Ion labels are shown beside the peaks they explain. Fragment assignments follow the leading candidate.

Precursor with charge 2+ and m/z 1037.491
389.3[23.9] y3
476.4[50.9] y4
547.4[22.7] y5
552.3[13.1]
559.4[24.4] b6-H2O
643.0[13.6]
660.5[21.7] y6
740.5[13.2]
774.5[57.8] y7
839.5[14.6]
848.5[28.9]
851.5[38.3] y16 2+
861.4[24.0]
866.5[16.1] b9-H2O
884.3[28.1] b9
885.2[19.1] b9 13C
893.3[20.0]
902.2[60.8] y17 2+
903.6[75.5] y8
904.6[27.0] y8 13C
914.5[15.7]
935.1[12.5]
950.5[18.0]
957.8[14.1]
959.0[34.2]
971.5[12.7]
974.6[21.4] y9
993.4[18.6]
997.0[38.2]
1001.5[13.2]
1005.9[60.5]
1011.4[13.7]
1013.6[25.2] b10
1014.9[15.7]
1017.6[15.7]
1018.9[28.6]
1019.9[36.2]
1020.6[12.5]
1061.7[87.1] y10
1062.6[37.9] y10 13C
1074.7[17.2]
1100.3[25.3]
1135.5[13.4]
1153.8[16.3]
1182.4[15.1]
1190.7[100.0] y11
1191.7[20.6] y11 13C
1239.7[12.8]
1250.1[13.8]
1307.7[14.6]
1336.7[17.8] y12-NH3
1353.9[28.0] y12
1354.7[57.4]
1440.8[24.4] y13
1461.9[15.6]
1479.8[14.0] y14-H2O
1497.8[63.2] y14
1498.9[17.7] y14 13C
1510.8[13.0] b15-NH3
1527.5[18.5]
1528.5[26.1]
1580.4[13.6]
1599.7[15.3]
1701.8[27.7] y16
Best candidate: ASITGM(+15.99)GSYESAENLASTIR
P(correct): 99%
Mods: oxidation on M6 | Formula: C85H140N24O34S | Explained intensity: 56% | Bond coverage: 14 of 19 | From protein: Multifunctional fusion protein (secD, A0A1M6EX27) | Neutral mass: 2072.967 Da | Residues whose order the peaks leave open: A1-I3, G5-M6, T18-R20

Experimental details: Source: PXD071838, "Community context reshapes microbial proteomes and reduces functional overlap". The protease here was trypsin. Fragmentation technique: CID. Fragment tolerance: 0.5 m/z.